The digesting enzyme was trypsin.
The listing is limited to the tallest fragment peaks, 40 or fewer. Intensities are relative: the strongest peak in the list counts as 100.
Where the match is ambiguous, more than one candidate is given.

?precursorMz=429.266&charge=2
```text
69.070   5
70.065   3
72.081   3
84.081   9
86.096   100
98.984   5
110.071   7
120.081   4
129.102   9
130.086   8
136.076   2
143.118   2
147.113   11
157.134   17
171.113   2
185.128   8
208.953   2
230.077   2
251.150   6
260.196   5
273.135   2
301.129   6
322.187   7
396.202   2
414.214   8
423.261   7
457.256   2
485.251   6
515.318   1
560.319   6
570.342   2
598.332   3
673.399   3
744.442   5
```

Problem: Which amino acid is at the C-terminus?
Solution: K (lysine).

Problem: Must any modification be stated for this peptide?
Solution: No.

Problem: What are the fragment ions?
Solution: 147.113 = y1 +K, 260.196 = y2 +I, 423.261 = y3 +Y, 560.319 = y4 +H, 673.399 = y5 +L, 744.442 = y6 +A, 185.128 = b2 +IA, 598.332 = b5 +LHY, 129.102 = y1-H2O, 130.086 = y1-NH3, 157.134 = a2, 570.342 = a5, 251.150 = internal-LH, 273.135 = internal-HY-CO, 301.129 = internal-HY, 322.187 = internal-ALH, 414.214 = internal-LHY, 485.251 = internal-ALHY, 84.081 = K-NH3 immonium, 86.096 = L/I immonium, 110.071 = H immonium, 136.076 = Y immonium

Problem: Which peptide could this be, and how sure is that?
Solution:
  IALHYIK - 99%

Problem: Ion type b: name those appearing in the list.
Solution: b2 and b5.

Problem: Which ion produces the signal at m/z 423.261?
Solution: At m/z 423.261: y3, corresponding to the last 3 residues (YIK), charge 1+.

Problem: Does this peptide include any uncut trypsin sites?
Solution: Missed cleavages: none.

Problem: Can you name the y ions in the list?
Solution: y1, y2, y3, y4, y5 and y6.